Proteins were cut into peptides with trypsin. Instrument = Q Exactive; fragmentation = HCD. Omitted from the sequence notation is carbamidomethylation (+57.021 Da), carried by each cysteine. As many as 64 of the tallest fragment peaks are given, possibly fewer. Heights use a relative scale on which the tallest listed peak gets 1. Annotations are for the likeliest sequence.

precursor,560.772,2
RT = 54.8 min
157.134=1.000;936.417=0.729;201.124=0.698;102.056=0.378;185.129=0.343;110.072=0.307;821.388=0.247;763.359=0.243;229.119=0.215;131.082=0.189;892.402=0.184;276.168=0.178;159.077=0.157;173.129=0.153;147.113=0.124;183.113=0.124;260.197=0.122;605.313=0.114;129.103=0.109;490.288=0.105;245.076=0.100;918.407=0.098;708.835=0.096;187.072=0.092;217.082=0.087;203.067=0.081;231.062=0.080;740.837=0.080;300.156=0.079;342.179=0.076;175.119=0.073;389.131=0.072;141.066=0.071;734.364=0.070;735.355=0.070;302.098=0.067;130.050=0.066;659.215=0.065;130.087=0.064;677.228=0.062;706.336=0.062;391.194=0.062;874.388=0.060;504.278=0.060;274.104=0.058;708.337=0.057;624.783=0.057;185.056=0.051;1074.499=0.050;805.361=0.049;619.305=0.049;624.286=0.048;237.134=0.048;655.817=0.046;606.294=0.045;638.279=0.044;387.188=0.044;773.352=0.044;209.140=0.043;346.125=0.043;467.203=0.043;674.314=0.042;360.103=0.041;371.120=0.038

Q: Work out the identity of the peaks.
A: 147.113 y1 +K; 260.197 y2 +L; 490.288 y4 +TE; 605.313 y5 +D; 734.364 y6 +E; 821.388 y7 +S; 936.417 y8 +D; 185.129 b2 +AL; 300.156 b3 +D; 387.188 b4 +S; 129.103 y1-18; 130.087 y1-17; 918.407 y8-18; 157.134 a2; 346.125 int(EDT); 102.056 imm E

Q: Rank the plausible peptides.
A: ALDSEDTELK [near certain]
Probably co-isolated: DIEGSDIDTR/2 at m/z 560.76, with 175.119 y1; 229.119 b2; 276.168 y2; 391.194 y3; 504.278 y4; 619.305 y5; 706.336 y6; 763.359 y7; 892.402 y8